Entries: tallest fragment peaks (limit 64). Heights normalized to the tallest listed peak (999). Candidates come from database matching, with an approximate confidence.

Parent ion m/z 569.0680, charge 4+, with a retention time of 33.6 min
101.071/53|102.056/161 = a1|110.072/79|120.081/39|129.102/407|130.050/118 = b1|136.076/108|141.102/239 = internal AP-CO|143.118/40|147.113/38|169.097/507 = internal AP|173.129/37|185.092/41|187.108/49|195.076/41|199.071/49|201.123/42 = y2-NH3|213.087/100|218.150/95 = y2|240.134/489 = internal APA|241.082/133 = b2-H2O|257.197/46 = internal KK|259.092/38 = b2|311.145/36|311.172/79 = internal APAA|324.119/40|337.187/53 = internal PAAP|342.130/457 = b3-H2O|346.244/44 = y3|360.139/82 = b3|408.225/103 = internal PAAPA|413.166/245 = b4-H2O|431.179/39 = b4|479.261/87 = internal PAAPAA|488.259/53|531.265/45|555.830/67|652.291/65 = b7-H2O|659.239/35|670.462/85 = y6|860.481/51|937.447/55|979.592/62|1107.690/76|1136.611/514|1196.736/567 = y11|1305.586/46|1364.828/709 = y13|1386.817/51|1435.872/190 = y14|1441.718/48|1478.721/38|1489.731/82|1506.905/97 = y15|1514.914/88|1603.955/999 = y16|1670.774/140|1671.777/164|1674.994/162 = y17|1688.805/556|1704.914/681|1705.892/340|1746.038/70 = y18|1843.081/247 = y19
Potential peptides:
1. [Acetyl]-SETAPAAPAAPAPAEKTPVKKKA (99%)
Modified residues: acetylation on the N-terminus
Elemental formula: C101H169N27O32
Precursor mass error: +0.1 ppm
Intensity explained: 59%
Bond coverage: 14 of 22
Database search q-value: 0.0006
Source protein: Histone H1.4 (H1-4, P43274)
Location: 2-24
Neutral mass: 2272.243 Da

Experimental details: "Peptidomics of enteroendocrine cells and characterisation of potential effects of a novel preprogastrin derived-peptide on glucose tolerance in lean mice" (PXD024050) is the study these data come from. Taxon: Mus musculus. Sample preparation did not include digestion with a protease. These spectra were measured on Q Exactive.